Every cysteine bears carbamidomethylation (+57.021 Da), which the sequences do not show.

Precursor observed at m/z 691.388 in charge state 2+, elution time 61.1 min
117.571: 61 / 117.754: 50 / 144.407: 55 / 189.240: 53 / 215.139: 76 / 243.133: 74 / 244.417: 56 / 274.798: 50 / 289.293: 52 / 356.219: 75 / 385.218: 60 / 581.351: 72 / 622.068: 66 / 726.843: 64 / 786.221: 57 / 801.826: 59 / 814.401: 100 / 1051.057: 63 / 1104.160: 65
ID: EIIVISNDITHK
Probability correct: 90%
Matched intensity: 32%
Bond coverage: 4 of 11
Organism: Sparus aurata
What each peak is: {"y7": 814.401, "a2": 215.139, "b3": 356.219, "b2": 243.133, "y3": 385.218}

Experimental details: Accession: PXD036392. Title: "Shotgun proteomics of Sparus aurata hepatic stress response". The biological source of the sample is Sparus aurata. The proteins underwent trypsin digestion. The data come from Q Exactive.